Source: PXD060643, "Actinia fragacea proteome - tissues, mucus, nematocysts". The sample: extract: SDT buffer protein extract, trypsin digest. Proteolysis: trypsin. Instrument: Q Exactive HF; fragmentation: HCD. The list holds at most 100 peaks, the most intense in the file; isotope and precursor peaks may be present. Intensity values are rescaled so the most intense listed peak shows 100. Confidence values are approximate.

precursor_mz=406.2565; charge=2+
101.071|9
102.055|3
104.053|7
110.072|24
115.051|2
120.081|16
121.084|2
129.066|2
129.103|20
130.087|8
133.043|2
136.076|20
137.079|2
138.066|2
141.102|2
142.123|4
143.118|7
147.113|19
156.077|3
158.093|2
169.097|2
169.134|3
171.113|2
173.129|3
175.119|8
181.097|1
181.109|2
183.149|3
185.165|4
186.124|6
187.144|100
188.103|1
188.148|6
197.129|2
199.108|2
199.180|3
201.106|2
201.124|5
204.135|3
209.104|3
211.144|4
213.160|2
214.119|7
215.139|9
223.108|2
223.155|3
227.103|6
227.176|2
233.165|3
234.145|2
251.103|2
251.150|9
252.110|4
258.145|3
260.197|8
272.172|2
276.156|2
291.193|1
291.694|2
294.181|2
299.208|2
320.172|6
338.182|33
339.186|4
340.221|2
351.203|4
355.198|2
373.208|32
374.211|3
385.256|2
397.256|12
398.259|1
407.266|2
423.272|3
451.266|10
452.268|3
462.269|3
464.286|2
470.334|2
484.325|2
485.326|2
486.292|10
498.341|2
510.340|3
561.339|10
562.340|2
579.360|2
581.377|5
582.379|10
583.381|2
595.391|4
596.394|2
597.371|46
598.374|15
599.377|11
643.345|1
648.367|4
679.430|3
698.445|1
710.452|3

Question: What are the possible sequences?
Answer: TISLHLK
P(correct): 0.99
Lower-ranked matches: none close

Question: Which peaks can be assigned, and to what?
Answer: 147.11: y1 | 260.20: y2 | 397.26: y3 | 510.34: y4 | 597.37: y5 | 710.45: y6 | 215.14: b2 | 129.10: y1-H2O | 130.09: y1-NH3 | 579.36: y5-H2O | 197.13: b2-H2O | 187.14: a2 | 320.17: int(SLH-H2O) | 338.18: int(SLH) | 451.27: int(ISLH) | 110.07: immonium H | 188.15: a2 isotope | 339.19: int(SLH) isotope | 398.26: y3 isotope | 452.27: int(ISLH) isotope | 598.37: y5 isotope | 599.38: y5 2nd isotope

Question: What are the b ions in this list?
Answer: b2.

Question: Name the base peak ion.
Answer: For m/z 187.144, the assignment is a2: the first 2 residues (TI), charge 1+, minus CO.

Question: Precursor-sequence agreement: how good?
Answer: The mass error is +2.6 ppm, as the calculated m/z is 406.2554.

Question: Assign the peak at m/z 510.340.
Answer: The peak at m/z 510.340 comes from y4, that is, the last 4 residues (LHLK), charge 1+.